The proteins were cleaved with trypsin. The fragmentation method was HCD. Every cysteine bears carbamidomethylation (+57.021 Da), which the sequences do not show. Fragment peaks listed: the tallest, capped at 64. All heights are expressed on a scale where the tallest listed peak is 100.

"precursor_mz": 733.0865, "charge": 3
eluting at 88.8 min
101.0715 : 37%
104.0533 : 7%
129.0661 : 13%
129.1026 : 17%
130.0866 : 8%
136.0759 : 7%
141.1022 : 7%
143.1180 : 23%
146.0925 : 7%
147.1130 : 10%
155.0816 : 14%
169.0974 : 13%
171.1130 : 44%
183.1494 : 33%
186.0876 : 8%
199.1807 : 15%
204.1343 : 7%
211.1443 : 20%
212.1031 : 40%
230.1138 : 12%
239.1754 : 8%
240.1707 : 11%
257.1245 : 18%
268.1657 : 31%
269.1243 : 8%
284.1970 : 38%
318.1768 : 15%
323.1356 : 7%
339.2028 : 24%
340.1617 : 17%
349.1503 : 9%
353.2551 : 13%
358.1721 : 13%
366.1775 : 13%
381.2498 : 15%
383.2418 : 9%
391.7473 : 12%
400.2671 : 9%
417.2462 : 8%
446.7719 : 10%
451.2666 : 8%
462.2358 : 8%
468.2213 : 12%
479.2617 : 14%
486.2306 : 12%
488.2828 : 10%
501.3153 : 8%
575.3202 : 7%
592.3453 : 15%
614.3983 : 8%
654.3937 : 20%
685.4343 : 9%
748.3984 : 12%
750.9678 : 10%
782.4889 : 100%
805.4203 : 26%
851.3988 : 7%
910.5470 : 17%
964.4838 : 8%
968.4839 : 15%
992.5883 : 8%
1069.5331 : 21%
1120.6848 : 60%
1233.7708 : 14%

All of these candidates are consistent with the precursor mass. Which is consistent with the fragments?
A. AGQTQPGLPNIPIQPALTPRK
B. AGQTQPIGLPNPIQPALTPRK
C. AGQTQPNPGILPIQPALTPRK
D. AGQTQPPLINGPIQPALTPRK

C fits best. b and y ions that find a matching peak: 15 for A, 13 for B, 17 for C and 13 for D.

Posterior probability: 99%
Assignments: 147.1130 y_1 | 400.2671 y_3 | 501.3153 y_4 | 614.3983 y_5 | 685.4343 y_6 | 782.4889 y_7 | 391.7473 y_7²⁺ | 910.5470 y_8 | 1120.6848 y_10 | 1233.7708 y_11 | 750.9678 y_14²⁺ | 129.0661 b_2 | 257.1245 b_3 | 358.1721 b_4 | 486.2306 b_5 | 851.3988 b_9 | 964.4838 b_10 | 129.1026 y_1-H2O | 130.0866 y_1-NH3 | 383.2418 y_3-NH3 | 446.7719 y_8-H2O²⁺ | 340.1617 b_4-H2O | 468.2213 b_5-H2O | 101.0715 a_2 | 268.1657 internal PGI | 269.1243 internal NPG | 284.1970 internal GIL | 339.2028 internal PIQ | 366.1775 internal PNPG | 381.2498 internal PGIL | 479.2617 internal PNPGI | 592.3453 internal PNPGIL